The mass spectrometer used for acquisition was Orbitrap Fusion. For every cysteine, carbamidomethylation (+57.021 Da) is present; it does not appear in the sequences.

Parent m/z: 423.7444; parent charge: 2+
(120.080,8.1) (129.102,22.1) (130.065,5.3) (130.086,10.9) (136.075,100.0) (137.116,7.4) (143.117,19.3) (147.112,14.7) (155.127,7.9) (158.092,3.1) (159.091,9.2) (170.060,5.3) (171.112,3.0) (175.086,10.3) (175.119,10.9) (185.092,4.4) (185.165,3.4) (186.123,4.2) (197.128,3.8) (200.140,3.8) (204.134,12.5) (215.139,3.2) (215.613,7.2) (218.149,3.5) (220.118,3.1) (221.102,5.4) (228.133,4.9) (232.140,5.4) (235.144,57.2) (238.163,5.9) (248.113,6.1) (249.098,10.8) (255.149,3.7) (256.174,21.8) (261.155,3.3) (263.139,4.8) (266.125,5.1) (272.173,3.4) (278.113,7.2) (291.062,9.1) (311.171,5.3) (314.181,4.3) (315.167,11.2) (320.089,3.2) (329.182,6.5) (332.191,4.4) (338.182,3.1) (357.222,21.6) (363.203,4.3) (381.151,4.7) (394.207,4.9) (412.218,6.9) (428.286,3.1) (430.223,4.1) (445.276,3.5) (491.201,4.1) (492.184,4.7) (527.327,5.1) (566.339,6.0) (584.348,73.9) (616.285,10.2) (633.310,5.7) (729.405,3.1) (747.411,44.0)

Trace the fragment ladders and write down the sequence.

The 2+ precursor ion, m/z 423.7444, has neutral mass 845.474 Da.

y series from the C-terminal end, starting value H2O + H+ (19.018):
y1 155.127: +136.109 = K(+8.01)
y2 256.174: +101.047 = T
y3 357.222: +101.048 = T
y5 527.327: +170.105 = a gap that may be A + V, or G + L/I (this step gives no order)
y6 584.348: +57.021 = G
y7 747.411: +163.063 = Y
Step from the final y ion to the whole peptide (MH+): 99.07 = V

These steps get as far as VYG[gap 170.105]TTK[Label:13C(6)15N(2)], leaving the gaps open.

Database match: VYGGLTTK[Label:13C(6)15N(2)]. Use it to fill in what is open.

Gap 170.105 -> GL (170.106)
Peptide mass: 845.474 Da (calculated).

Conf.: almost certain, 99%
Assigned peaks:
* 136.075 = imm. Y
* 584.348 = y_6
* 235.144 = a_2
* 747.411 = y_7
* 256.174 = y_2
* 357.222 = y_3
* 143.117 = int(GL-CO)
* 155.127 = y_1
* 137.116 = y_1-H2O
* 278.113 = int(YGG)
* 329.182 = int(GGLT)
* 566.339 = y_6-H2O
* 238.163 = y_2-H2O
* 527.327 = y_5
* 228.133 = int(GGL)
* 263.139 = b_2
* 197.128 = int(LT-H2O)
* 215.139 = int(LT)
* 729.405 = y_7-H2O
* 171.112 = int(GL)